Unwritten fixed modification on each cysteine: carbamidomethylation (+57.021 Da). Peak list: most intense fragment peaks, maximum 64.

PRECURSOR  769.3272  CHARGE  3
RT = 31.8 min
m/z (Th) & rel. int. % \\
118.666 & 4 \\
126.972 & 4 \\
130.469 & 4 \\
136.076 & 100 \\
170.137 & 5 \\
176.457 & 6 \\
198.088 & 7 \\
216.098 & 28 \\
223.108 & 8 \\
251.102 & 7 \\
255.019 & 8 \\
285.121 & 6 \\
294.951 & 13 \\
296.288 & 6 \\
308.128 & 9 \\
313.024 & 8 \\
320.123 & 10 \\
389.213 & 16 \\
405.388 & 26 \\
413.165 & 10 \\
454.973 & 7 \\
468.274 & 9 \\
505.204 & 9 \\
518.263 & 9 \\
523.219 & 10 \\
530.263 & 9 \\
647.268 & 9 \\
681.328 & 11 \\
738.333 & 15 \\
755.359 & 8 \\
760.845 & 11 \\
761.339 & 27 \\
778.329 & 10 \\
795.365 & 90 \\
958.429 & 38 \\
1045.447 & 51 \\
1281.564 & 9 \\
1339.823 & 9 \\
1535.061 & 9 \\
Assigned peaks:
  136.08 Imm-Y
  795.37 y7
  1045.45 y9
  958.43 y8
  216.10 internal QS
  389.21 y3
  738.33 y6
  681.33 y5
  523.22 b5
  320.12 b3-H2O
  778.33 y7-NH3
  518.26 y4
  505.20 b5-H2O
  223.11 internal SY-CO
  198.09 internal QS-H2O
  251.10 internal SY
Putative peptide: SSYGQSQSGYSQSYGGYENQK via the M+1 peak (confidence 0.90)
Mods: none
Chemical formula: C97H137N27O39
Theoretical neutral mass: 2303.9567 Da
Species: Homo sapiens
Observed mass: 2304.960 Da (M+1 peak)
Order not shown by the fragments: S1-Q5, S6-Q12, N19-K21

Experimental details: The sample under study is from Homo sapiens. Fragmentation | HCD.